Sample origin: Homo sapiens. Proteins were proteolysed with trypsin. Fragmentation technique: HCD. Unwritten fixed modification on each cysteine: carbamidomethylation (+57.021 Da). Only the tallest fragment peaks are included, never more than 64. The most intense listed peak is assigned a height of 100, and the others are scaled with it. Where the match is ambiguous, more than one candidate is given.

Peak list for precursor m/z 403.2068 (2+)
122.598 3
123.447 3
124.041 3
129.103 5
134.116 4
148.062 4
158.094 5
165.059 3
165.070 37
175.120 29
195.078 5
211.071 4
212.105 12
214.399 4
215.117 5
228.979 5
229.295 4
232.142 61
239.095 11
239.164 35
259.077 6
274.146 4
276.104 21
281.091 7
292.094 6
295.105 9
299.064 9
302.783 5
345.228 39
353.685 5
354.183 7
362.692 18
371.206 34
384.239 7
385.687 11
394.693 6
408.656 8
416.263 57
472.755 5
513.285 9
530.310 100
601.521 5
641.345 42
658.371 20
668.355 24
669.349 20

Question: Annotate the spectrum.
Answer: y1-NH3 158.094, y1 175.120, b2-CH4SO 212.105, y2-NH3 215.117, y2 232.142, b2-NH3 259.077, b2 276.104, y3 345.228, p-CH4SO(2+) 371.206, p-NH3(2+) 394.693, y4 416.263, y5-NH3 513.285, y5 530.310, y6-NH3 641.345, y6 658.371

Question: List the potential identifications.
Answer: M(+15.99)QNALGR (99%)